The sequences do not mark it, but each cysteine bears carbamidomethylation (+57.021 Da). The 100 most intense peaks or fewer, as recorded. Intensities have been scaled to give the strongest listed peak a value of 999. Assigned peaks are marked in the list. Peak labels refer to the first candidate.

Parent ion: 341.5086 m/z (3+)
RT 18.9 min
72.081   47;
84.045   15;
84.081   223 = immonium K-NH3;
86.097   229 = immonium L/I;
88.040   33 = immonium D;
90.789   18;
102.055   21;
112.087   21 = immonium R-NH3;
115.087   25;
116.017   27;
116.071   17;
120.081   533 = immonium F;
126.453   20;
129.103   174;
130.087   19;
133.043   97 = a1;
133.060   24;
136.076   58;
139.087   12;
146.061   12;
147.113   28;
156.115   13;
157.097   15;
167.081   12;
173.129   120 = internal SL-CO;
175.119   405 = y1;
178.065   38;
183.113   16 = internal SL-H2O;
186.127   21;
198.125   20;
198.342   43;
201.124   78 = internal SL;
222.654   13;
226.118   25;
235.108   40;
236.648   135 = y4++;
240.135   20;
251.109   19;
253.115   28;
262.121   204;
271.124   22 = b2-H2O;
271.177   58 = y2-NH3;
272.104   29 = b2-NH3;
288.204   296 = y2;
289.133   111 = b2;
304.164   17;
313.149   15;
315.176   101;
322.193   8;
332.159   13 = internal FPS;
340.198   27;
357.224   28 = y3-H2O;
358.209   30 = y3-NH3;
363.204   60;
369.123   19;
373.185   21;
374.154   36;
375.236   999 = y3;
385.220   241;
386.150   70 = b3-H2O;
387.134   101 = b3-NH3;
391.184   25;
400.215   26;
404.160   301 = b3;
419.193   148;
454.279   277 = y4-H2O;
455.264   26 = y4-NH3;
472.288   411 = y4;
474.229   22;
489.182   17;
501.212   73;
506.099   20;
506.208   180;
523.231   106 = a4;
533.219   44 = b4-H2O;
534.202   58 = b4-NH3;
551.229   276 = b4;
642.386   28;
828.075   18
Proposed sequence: CKDFPSLR (99%)
Elemental formula: C44H71N13O13S
Calculated monoisotopic mass: 1021.5015 Da
Precursor error: +2.4 ppm
Matched intensity: 71%
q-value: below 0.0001
Protein match: Fungal lipase-type domain-containing protein (SMACR_04578, A0A8S9A261)
Neutral mass: 1021.504 Da

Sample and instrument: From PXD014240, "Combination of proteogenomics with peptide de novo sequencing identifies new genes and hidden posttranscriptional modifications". The sample is from Sordaria macrospora. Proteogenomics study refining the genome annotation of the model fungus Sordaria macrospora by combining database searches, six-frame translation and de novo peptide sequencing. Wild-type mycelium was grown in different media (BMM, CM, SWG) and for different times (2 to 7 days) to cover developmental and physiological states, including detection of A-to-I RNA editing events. The sample was digested using trypsin.